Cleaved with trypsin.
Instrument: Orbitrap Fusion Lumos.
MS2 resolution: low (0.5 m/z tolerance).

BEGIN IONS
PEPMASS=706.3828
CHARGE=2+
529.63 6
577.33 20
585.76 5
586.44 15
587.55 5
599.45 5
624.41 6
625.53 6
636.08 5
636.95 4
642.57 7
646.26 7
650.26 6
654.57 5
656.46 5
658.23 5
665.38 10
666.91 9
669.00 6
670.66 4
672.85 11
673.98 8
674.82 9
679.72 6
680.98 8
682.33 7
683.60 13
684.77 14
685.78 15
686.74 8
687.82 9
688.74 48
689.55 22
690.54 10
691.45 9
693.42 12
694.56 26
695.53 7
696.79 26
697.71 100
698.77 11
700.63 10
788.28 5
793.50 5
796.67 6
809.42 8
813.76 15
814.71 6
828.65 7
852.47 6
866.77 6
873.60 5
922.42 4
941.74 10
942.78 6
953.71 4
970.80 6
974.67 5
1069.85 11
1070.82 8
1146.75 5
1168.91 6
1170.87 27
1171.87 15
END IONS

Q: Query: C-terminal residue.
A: Lysine, symbol K.

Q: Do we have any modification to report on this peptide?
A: No reportable modification.

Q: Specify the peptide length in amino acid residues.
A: 13 residues long.

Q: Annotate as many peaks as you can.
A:
529.63 → y5
586.44 → y6 +G
700.63 → y7 +N
813.76 → y8 +I
941.74 → y9 +Q
1069.85 → y10 +Q
1170.87 → y11 +T
599.45 → b5
970.80 → b9
1168.91 → b11 +PT
683.60 → y7-NH3
796.67 → y8-NH3
694.56 → b6-H2O
866.77 → b8-NH3
953.71 → b9-NH3
697.71 → parent-H2O^2
587.55 → y6 M+1
814.71 → y8 M+1
1070.82 → y10 M+1
1171.87 → y11 M+1

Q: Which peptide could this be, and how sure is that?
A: LQTQQINGSPTPK
Confidence: 99%

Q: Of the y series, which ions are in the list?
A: y5, y6, y7, y8, y9, y10 and y11.